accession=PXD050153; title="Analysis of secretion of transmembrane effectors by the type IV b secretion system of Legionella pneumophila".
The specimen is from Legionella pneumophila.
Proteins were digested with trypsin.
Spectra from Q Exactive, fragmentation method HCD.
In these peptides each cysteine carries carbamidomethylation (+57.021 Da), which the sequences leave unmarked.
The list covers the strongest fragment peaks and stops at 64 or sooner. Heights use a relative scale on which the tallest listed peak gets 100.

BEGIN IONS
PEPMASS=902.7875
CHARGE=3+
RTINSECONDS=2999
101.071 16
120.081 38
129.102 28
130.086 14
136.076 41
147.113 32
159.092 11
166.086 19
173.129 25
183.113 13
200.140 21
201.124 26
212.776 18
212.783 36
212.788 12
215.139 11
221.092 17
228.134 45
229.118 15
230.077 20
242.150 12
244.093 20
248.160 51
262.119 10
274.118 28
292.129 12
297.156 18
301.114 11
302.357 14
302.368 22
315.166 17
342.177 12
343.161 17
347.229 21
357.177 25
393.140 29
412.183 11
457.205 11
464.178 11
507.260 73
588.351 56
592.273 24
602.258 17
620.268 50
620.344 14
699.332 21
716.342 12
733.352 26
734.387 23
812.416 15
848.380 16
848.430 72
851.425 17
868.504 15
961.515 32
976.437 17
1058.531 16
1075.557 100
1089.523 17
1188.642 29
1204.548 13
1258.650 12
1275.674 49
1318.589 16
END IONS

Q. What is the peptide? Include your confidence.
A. YGGDAGVLDQIDNLSINLNNICVTK
Posterior probability: 99%

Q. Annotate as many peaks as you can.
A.
  1075.557 y9
  507.260 y4
  848.430 y7
  248.160 y2
  620.268 b7
  1275.674 y11
  228.134 int NL
  136.076 Imm-Y
  961.515 y8
  147.113 y1
  393.140 b4
  1188.642 y10
  129.102 y1-H2O
  733.352 b8
  201.124 int LS
  357.177 int LDQ
  173.129 int LS-CO
  592.273 a7
  734.387 y6
  200.140 int NL-CO
  347.229 y3
  244.093 int DQ
  230.077 int DN
  297.156 int NLS-H2O
  315.166 int NLS
  1089.523 b11
  343.161 int IDN
  602.258 b7-H2O
  221.092 b2
  976.437 b10
  848.380 b9
  1058.531 y9-NH3
  101.071 Imm-Q
  1318.589 b13
  229.118 int LD
  130.086 y1-NH3
  620.344 y5
  1204.548 b12
  183.113 int LS-H2O
  342.177 int NLN
  242.150 int QI
  1258.650 y11-NH3
  301.114 int GGDA
  464.178 b5

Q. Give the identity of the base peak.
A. Ion y9 is the peak at m/z 1075.557: the last 9 residues (NLNNICVTK), charge 1+.

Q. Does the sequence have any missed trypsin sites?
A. No.

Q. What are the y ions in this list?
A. y1, y2, y3, y4, y5, y6, y7, y8, y9, y10 and y11.

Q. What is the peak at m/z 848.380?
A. The ion b9 gives the peak at m/z 848.380; it corresponds to the first 9 residues (YGGDAGVLD), charge 1+.